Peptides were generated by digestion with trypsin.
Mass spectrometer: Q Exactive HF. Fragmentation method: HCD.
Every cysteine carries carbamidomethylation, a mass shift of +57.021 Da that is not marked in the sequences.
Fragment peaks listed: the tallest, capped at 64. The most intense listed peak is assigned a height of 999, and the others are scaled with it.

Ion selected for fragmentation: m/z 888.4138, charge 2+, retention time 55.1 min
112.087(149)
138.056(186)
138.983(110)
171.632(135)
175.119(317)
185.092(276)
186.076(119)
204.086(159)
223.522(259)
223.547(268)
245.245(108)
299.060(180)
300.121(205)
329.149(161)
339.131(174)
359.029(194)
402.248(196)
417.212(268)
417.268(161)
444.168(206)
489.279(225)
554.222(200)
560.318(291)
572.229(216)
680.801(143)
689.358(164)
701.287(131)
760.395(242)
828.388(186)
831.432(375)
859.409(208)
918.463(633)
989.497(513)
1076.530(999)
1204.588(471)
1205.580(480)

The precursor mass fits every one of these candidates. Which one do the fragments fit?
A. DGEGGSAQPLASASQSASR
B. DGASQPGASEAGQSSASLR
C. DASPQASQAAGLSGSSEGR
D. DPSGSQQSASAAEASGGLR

DPSGSQQSASAAEASGGLR (D).

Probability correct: 99%
Assignments: immonium R-NH3 (112.087), y1+ (175.119), a2+ (185.092), b3+ (300.121), b4-H2O+ (339.131), y4+ (402.248), b5+ (444.168), y5+ (489.279), b6-H2O+ (554.222), y6+ (560.318), b6+ (572.229), y7+ (689.358), y8+ (760.395), y9+ (831.432), y10+ (918.463), y11+ (989.497), y12+ (1076.530), y13+ (1204.588)